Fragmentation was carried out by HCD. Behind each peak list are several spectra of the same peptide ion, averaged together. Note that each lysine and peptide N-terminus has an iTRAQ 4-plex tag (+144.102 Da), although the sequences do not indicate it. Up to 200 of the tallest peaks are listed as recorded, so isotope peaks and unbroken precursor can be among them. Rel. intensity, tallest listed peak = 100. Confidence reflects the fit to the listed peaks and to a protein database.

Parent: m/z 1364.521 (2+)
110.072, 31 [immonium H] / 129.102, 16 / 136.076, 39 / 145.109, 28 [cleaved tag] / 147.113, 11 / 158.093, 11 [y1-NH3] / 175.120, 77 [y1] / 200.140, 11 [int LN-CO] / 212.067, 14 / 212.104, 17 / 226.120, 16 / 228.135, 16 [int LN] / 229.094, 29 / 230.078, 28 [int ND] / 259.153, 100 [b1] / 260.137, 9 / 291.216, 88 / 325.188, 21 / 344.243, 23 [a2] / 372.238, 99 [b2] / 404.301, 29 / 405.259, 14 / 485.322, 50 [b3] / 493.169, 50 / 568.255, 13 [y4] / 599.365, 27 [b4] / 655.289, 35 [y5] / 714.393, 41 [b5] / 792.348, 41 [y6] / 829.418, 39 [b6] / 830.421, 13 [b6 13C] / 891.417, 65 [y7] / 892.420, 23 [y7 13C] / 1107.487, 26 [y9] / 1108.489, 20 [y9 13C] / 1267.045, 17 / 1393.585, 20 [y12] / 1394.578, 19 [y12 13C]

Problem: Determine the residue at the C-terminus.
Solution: Arginine [R].

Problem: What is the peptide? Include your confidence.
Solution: NILNDDGS[Phospho]S[Phospho]DGNDTDVHSMFDR
Probability correct: 99%

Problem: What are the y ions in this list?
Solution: y1, y4, y5, y6, y7, y9 and y12.

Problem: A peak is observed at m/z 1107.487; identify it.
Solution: What appears at m/z 1107.487 is y9, namely the last 9 residues (TDVHSMFDR), charge 1+.

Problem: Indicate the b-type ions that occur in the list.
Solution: b1, b2, b3, b4, b5 and b6.